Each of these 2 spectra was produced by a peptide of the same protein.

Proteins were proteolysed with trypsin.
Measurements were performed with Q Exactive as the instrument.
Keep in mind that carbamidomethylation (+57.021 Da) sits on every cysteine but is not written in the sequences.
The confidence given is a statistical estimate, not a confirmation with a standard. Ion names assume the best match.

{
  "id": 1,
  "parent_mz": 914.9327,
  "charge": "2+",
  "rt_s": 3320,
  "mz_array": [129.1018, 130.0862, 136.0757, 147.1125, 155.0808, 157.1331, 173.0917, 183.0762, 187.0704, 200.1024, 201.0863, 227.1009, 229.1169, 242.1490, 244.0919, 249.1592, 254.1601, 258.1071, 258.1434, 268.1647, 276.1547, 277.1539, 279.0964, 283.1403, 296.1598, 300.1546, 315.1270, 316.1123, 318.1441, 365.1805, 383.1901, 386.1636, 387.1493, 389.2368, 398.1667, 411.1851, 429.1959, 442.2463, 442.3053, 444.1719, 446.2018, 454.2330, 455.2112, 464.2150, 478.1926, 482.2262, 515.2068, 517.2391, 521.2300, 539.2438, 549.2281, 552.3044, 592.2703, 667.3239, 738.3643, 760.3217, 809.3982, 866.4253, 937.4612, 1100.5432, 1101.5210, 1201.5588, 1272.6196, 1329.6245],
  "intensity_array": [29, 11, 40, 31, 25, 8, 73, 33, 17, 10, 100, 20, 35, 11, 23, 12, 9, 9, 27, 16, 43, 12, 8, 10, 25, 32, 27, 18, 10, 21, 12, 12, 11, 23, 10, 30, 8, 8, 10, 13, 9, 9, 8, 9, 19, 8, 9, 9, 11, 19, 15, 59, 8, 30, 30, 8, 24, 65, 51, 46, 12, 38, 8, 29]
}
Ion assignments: 129.10 y1-H2O, 130.09 y1-NH3, 136.08 Y immonium, 147.11 y1, 173.09 a2, 183.08 b2-H2O, 187.07 int. DA, 200.10 int. AGA, 201.09 b2, 229.12 int. LD, 244.09 int. DAG, 249.16 int. YI-CO, 258.11 int. AAD, 258.14 y2-H2O, 276.15 y2, 277.15 int. YI, 279.10 int. DY, 296.16 b3-H2O, 300.15 int. ALD, 315.13 int. DAGA, 389.24 y3, 411.19 b4-H2O, 429.20 b4, 482.23 b5-H2O, 539.24 b6-H2O, 552.30 y4, 667.32 y5, 738.36 y6, 809.40 y7, 866.43 y8, 937.46 y9, 1100.54 y10, 1201.56 y11, 1272.62 y12, 1329.62 y13
Matches:
- EALDAGATYAGAADYIEK: 99%

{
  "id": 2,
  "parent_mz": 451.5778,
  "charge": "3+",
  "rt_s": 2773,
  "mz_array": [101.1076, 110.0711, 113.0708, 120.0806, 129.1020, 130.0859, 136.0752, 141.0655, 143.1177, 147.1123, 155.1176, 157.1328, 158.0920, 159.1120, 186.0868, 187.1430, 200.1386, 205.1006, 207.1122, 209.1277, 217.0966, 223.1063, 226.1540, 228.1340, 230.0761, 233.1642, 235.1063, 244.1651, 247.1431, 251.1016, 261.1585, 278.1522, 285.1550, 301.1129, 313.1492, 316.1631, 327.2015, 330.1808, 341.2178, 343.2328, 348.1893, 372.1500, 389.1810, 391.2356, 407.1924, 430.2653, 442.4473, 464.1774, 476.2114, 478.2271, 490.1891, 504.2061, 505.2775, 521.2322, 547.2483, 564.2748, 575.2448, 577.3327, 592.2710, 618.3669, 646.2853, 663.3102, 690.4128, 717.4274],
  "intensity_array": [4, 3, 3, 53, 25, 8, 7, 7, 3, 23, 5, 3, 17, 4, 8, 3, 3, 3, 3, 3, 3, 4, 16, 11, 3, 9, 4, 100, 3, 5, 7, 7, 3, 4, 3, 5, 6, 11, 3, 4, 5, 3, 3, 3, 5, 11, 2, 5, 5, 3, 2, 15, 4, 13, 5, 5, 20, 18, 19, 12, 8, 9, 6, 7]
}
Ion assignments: 101.11 a1, 120.08 F immonium, 129.10 y1-H2O, 130.09 y1-NH3, 136.08 Y immonium, 147.11 y1, 207.11 int. FS-CO, 217.10 int. FS-H2O, 226.15 y2-H2O, 230.08 int. DN, 233.16 int. LF-CO, 235.11 int. FS, 244.17 y2, 261.16 int. LF, 301.11 int. DNA, 330.18 int. LFS-H2O, 343.23 y3, 348.19 int. LFS, 372.15 int. DNAA, 389.18 b3-H2O, 407.19 b3, 430.27 y4, 464.18 int. YDNA, 504.21 b4-NH3, 521.23 b4, 564.27 a5, 575.24 b5-NH3, 577.33 y5, 592.27 b5, 646.29 b6-NH3, 663.31 b6, 690.41 y6
Matches:
- KYDNAALFSVPK: 99%
Probable second peptide in the scan: NAVLNIMK [z=2] - 186.09 b2, 278.15 y2, 285.16 b3, 391.24 y3, 505.28 y4, 618.37 y5, 717.43 y6

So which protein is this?
Large ribosomal subunit protein uL1 (rplA, A0AA87NLR8, Treponema medium).

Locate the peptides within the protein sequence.
KYDNAALFSVPK (13-24), EALDAGATYAGAADYIEK (82-99).

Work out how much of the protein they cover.
Coverage: 30 of 226 residues, 13%.